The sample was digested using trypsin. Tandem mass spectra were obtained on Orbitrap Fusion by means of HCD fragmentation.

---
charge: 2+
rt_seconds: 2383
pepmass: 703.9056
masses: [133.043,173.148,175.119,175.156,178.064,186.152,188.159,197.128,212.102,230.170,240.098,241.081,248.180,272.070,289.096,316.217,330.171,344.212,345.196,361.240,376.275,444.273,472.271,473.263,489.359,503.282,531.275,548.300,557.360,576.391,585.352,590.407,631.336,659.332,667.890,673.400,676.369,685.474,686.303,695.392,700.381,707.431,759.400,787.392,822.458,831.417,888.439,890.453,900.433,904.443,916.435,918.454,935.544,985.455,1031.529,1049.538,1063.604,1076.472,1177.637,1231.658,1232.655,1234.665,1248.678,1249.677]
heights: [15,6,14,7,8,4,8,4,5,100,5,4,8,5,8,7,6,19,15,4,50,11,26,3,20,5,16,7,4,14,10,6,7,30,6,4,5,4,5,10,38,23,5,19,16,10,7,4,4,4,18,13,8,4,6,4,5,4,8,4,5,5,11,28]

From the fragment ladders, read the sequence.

The precursor has m/z 703.9056 and charge 2+, which gives a neutral mass of 1405.797 Da.

The y series goes from the C-terminus, and its starting value is water plus a proton (19.018):
y1 376.275: +357.257 = K(+229.16)
y2 489.359: +113.084 = L/I
y3 576.391: +87.032 = S
y4 707.431: +131.040 = M
y5 822.458: +115.027 = D
y6 935.544: +113.086 = L/I
y7 1063.604: +128.060 = Q
MH+ exceeds the last y ion by 343.20, corresponding to N with the terminal +229.16

b ions: N-terminus first, starting mass one proton (1.007):
b1 344.212: +343.205 = N with the terminal +229.16
b2 472.271: +128.059 = Q
b3 585.352: +113.081 = L/I
b4 700.381: +115.029 = D
b5 831.417: +131.036 = M
b6 918.454: +87.037 = S
b7 1031.529: +113.075 = L/I
Subtracting water and the last b ion from MH+: 357.26 = K(+229.16)

We match the spectrum to [+229.1629]-NQIDMSLK[+229.1629], calculated mass 1405.800 Da. Caveat: nothing in these steps tells L from I.

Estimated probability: 0.99
Ion assignments: 230.170 whole tag | 316.217 a1 | 344.212 b1 | 376.275 y1 | 444.273 a2 | 472.271 b2 | 489.359 y2 | 557.360 a3 | 576.391 y3 | 585.352 b3 | 695.392 precursor-17^2 | 700.381 b4 | 707.431 y4 | 822.458 y5 | 831.417 b5 | 890.453 a6 | 918.454 b6 | 935.544 y6 | 1031.529 b7 | 1063.604 y7